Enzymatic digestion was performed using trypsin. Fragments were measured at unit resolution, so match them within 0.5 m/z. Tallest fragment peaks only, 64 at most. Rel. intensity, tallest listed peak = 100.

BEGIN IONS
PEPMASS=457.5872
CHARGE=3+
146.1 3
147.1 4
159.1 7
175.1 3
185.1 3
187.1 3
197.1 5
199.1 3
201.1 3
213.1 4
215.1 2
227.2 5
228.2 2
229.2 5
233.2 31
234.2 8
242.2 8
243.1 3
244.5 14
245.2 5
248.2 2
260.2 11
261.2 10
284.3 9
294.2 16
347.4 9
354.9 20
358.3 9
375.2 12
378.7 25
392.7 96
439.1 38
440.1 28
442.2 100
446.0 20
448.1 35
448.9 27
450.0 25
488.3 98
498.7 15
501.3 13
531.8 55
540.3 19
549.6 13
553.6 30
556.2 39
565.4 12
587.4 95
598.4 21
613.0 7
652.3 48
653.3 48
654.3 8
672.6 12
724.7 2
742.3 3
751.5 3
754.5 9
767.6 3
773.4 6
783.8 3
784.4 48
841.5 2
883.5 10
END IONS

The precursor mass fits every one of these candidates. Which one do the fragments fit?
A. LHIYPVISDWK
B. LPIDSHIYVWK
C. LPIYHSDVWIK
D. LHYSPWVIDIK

D fits best. Matched fragment ions of the b and y series: 3 for A, 4 for B, 5 for C and 17 for D.

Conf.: 0.99
Labelled peaks:
y1	147.1
y2	260.2
y3	375.2
y4	488.3
y5	587.4
y5^2+	294.2
y6	773.4
b4	501.3
b5	598.4
b6	784.4
b6^2+	392.7
b7	883.5
b7^2+	442.2
b8^2+	498.7
b9^2+	556.2
b10^2+	613.0
y2-H2O	242.2
b2-H2O	233.2
Imm-W	159.1